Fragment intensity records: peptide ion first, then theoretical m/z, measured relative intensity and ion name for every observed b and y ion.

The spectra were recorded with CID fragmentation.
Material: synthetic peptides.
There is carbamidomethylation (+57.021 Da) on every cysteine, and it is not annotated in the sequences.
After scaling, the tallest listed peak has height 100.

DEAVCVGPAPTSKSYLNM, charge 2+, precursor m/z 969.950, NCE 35
	316.1139[8] b3
	377.1853[8] y3
	415.1823[9] b4
	540.2487[4] y4
	575.2130[12] b5
	604.8026[2] y11²⁺
	627.2807[2] y5
	656.8137[2] b13²⁺
	674.2814[29] b6
	682.8476[2] y13²⁺
	700.3297[2] b14²⁺
	731.3029[13] b7
	755.3756[4] y6
	762.8629[17] y14²⁺
	781.8614[15] b15²⁺
	812.3971[17] y15²⁺
	828.3557[4] b8
	838.4034[60] b16²⁺
	842.4077[12] y7
	847.9156[18] y16²⁺
	895.4249[100] b17²⁺
	899.3928[32] b9
	912.4370[12] y17²⁺
	943.4553[9] y8
	1040.5081[58] y9
	1097.4932[8] b11
	1111.5452[4] y10
	1184.5253[4] b12
	1208.5980[34] y11
	1265.6195[89] y12
	1312.6201[9] b13
	1364.6879[17] y13
	1399.6522[9] b14
	1524.7185[16] y14
	1562.7156[31] b15
	1675.7996[39] b16

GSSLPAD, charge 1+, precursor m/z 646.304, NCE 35
	302.1347[100] y3
	345.1768[3] b4
	415.2187[3] y4
	442.2296[3] b5
	502.2508[2] y5
	513.2667[11] b6

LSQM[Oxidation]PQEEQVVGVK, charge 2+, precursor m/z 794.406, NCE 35
	303.2027[12] y3
	329.1819[4] b3
	402.2711[9] y4
	476.2173[24] b4
	501.3395[3] y5
	556.8010[5] y10²⁺
	629.3981[6] y6
	630.3187[11] y11²⁺
	694.3480[17] y12²⁺
	701.3287[2] b6
	737.8640[7] y13²⁺
	758.4407[9] y7
	830.3713[3] b7
	887.4833[7] y8
	959.4139[2] b8
	1015.5419[2] y9
	1087.4724[2] b9
	1112.5946[100] y10
	1186.5409[6] b10
	1259.6300[11] y11
	1285.6093[10] b11
	1342.6307[1] b12
	1441.6991[5] b13

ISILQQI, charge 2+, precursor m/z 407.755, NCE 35
	132.1019[4] y1
	201.1234[56] b2
	260.1605[3] y2
	314.2074[28] b3
	388.2191[21] y3
	427.2915[12] b4
	501.3031[52] y4
	555.3501[3] b5
	614.3872[100] y5
	683.4086[17] b6
	701.4192[1] y6

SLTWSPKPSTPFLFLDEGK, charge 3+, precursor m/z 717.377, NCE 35
	302.1711[4] b3
	333.1768[5] y3
	411.2238[3] y7²⁺
	448.2038[13] y4
	449.2451[5] b8²⁺
	488.2504[4] b4
	492.7611[3] b9²⁺
	533.2844[100] y9²⁺
	543.2849[5] b10²⁺
	561.2878[24] y5
	575.2824[9] b5
	583.8082[8] y10²⁺
	591.8113[5] b11²⁺
	627.3243[19] y11²⁺
	665.3455[15] b12²⁺
	672.3351[11] b6
	675.8506[8] y12²⁺
	708.3563[83] y6
	739.8981[4] y13²⁺
	788.4245[25] y14²⁺
	795.4218[23] b14²⁺
	800.4301[9] b7
	821.4404[21] y7
	831.9405[47] y15²⁺
	851.9638[9] b15²⁺
	897.4828[21] b8
	909.4772[5] b16²⁺
	924.9802[39] y16²⁺
	968.5088[21] y8
	973.9985[4] b17²⁺
	975.5040[47] y17²⁺
	984.5149[4] b9
	1002.5093[8] b18²⁺
	1032.0460[1] y18²⁺
	1065.5615[13] y9
	1085.5626[37] b10
	1329.6837[3] b12

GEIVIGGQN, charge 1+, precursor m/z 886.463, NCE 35
	300.1554[12] b3
	318.1408[2] y3
	375.1623[13] y4
	399.2238[28] b4
	488.2463[72] y5
	512.3079[54] b5
	569.3293[25] b6
	587.3148[31] y6
	626.3508[23] b7
	700.3988[15] y7
	754.4094[100] b8

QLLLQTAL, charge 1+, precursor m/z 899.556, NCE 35
	355.2340[15] b3
	432.2453[14] y4
	468.3181[11] b4
	545.3293[15] y5
	596.3766[32] b5
	658.4134[8] y6
	697.4243[29] b6
	768.4614[100] b7

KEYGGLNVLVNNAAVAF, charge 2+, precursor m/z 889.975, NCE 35
	336.1918[3] y3
	407.2289[2] y4
	421.2082[2] b3
	478.2296[3] b4
	535.2511[4] b5
	592.3090[2] y6
	594.3246[1] b11²⁺
	648.3351[13] b6
	686.8646[9] b13²⁺
	706.3519[19] y7
	722.3832[41] b14²⁺
	762.3781[18] b7
	771.9174[100] b15²⁺
	805.4203[10] y8
	807.4359[61] b16²⁺
	861.4465[44] b8
	918.5043[12] y9
	974.5306[26] b9
	1017.5728[3] y10
	1073.5990[47] b10
	1131.6157[3] y11
	1187.6418[7] b11
	1244.6997[2] y12
	1301.7212[5] y13
	1358.7427[3] y14
	1372.7219[10] b13
	1443.7590[17] b14
	1521.8060[2] y15
	1542.8275[4] b15

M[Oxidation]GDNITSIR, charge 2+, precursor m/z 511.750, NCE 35
	175.1190[9] y1
	205.0641[8] b2
	288.2030[10] y2
	320.0911[10] b3
	375.2350[36] y3
	434.1340[12] b4
	438.2327[3] y8²⁺
	476.2827[100] y4
	547.2181[37] b5
	589.3668[19] y5
	648.2657[10] b6
	703.4097[28] y6
	735.2978[3] b7
	818.4366[13] y7
	848.3818[4] b8
	875.4581[8] y8